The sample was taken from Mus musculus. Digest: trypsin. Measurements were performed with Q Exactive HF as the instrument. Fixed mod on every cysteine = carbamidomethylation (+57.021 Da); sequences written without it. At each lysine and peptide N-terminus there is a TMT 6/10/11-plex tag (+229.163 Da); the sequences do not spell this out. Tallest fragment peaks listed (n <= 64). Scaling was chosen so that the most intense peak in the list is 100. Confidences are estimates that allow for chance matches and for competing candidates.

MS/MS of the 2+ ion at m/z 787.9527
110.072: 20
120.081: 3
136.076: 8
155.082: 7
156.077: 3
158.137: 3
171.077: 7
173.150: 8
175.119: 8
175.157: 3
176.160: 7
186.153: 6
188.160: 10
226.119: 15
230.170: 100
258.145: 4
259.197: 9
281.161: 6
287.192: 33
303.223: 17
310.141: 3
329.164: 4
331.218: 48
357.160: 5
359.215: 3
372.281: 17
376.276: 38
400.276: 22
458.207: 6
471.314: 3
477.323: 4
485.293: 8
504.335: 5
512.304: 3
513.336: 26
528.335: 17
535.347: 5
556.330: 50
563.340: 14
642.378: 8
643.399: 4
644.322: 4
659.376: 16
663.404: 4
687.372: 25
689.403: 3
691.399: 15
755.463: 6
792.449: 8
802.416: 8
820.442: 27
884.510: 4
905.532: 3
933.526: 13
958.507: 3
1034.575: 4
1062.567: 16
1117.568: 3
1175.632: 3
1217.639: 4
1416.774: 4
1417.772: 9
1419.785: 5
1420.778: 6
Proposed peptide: GLYQELEHK (0.99)
Modifications: only the fixed ones; Elemental formula: C66[13C]8H117N15[15N]2O20; Error: +2.4 ppm; Intensity explained: 53%; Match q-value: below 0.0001; Taxon: Mus musculus
Interpreted peaks:
110.072: 20 (imm(H))
120.081: 3 (none)
136.076: 8 (imm(Y))
155.082: 7 (none)
156.077: 3 (none)
158.137: 3 (none)
171.077: 7 (none)
173.150: 8 (none)
175.119: 8 (none)
175.157: 3 (none)
176.160: 7 (none)
186.153: 6 (none)
188.160: 10 (none)
226.119: 15 (none)
230.170: 100 (tag ion)
258.145: 4 (none)
259.197: 9 (a(1))
281.161: 6 (none)
287.192: 33 (b(1))
303.223: 17 (none)
310.141: 3 (none)
329.164: 4 (none)
331.218: 48 (none)
357.160: 5 (none)
359.215: 3 (none)
372.281: 17 (a(2))
376.276: 38 (y(1))
400.276: 22 (b(2))
458.207: 6 (none)
471.314: 3 (none)
477.323: 4 (none)
485.293: 8 (none)
504.335: 5 (none)
512.304: 3 (none)
513.336: 26 (y(2))
528.335: 17 (none)
535.347: 5 (a(3))
556.330: 50 (none)
563.340: 14 (b(3))
642.378: 8 (y(3))
643.399: 4 (none)
644.322: 4 (none)
659.376: 16 (none)
663.404: 4 (a(4))
687.372: 25 (none)
689.403: 3 (none)
691.399: 15 (b(4))
755.463: 6 (y(4))
792.449: 8 (a(5))
802.416: 8 (none)
820.442: 27 (b(5))
884.510: 4 (y(5))
905.532: 3 (a(6))
933.526: 13 (b(6))
958.507: 3 (none)
1034.575: 4 (a(7))
1062.567: 16 (b(7))
1117.568: 3 (none)
1175.632: 3 (y(7))
1217.639: 4 (none)
1416.774: 4 (none)
1417.772: 9 (none)
1419.785: 5 (none)
1420.778: 6 (none)